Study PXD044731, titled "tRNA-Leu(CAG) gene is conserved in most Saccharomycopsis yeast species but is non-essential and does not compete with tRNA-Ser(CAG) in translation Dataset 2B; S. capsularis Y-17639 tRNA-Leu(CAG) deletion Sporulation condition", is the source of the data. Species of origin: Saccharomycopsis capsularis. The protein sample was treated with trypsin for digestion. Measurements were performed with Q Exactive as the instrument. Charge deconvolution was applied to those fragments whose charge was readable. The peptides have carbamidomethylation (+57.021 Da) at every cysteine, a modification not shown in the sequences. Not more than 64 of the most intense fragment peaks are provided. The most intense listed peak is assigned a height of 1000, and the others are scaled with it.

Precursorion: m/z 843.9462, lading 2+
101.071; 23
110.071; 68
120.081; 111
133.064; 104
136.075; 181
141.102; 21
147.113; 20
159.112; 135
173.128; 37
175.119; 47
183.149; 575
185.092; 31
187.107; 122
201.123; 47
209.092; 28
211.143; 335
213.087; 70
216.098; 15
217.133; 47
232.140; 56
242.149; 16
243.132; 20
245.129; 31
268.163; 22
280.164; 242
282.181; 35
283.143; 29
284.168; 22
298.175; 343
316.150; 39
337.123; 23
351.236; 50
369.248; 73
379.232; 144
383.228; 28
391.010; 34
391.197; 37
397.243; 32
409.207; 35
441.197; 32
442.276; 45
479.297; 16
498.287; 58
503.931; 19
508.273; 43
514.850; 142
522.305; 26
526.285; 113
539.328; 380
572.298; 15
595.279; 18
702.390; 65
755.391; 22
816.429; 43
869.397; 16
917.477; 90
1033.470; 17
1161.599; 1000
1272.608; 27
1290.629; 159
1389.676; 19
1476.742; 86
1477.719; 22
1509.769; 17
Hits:
1. PLSVEPFTNYPPLGR, near certain
Modifications: none; Theoretical neutral mass: 1685.8777 Da; Mass error: +0.1 ppm; Cleavages seen: 11 of 14; Order not shown by the fragments: P1-L2, P6-F7, P12-L13
Annotated peaks:
| m/z | ion |
|---|---|
| 1161.599 | y(10) |
| 183.149 | a(2) |
| 539.328 | y(5) |
| 298.175 | b(3) |
| 211.143 | b(2) |
| 280.164 | b(3)-H2O |
| 136.075 | imm(Y) |
| 379.232 | b(4)-H2O |
| 159.112 | SV-CO internal |
| 187.107 | SV internal |
| 526.285 | b(5) |
| 120.081 | imm(F) |
| 917.477 | y(8) |
| 1476.742 | y(13) |
| 369.248 | a(4) |
| 702.390 | y(6) |
| 498.287 | a(5) |
| 232.140 | y(2) |
| 201.123 | LS internal |
| 217.133 | PF-CO internal |
| 175.119 | y(1) |
| 442.276 | y(4) |
| 816.429 | y(7) |
| 508.273 | b(5)-H2O |
| 316.150 | SVE internal |
| 173.128 | LS-CO internal |
| 397.243 | b(4) |
| 245.129 | PF internal |
| 522.305 | y(5)-NH3 |
| 268.163 | PLG internal |
| 216.098 | TN internal |
| 572.298 | y(10)-H2O(2+) |